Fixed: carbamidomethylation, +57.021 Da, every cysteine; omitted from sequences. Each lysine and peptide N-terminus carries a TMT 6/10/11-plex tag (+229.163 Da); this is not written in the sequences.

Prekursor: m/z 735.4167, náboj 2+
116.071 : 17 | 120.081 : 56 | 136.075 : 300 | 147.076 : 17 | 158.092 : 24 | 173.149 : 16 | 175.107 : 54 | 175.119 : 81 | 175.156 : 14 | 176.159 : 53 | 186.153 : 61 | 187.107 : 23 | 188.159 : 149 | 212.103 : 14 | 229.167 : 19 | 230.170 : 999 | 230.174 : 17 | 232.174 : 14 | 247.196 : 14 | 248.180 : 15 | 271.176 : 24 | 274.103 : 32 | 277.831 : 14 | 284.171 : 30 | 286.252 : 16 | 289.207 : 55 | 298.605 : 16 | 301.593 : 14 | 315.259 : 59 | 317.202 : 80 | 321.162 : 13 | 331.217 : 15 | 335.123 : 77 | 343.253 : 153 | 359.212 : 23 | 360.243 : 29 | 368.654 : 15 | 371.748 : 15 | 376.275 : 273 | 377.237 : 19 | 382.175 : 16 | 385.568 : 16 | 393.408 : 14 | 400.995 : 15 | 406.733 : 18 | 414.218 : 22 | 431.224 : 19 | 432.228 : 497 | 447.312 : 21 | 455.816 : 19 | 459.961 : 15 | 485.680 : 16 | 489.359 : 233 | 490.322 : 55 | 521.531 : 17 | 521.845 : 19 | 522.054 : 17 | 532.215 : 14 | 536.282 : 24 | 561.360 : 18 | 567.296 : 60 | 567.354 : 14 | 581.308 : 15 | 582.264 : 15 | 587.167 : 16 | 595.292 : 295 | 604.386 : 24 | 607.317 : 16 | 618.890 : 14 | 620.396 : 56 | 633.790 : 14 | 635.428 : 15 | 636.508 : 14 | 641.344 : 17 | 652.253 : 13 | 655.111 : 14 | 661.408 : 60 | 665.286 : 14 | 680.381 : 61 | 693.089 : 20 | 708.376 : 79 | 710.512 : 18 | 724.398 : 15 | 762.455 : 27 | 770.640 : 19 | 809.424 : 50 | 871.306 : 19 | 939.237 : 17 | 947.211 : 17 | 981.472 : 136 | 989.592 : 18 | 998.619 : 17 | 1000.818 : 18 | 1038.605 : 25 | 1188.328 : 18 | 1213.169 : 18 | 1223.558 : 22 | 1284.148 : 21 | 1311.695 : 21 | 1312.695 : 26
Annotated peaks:
| m/z | ion |
|---|---|
| 376.275 | y1 |
| 489.359 | y2 |
| 604.386 | y3 |
| 661.408 | y4 |
| 762.455 | y5 |
| 1038.605 | y7 |
| 317.202 | b1 |
| 432.228 | b2 |
| 595.292 | b3 |
| 708.376 | b4 |
| 809.424 | b5 |
| 981.472 | b7 |
| 414.218 | b2-H2O |
| 289.207 | a1 |
| 567.296 | a3 |
| 680.381 | a4 |
| 274.103 | int. TGD |
| 136.075 | immonium Y |
| 230.170 | cleaved tag |
Match: SDYITGDIK 0.99
Theoretical neutral mass: 1468.8179 Da | Mass error: +0.6 ppm | Intensity explained: 61% | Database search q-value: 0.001

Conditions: The peptides result from digestion with trypsin. Mass spectrometer: Q Exactive. Fragmentation method: HCD.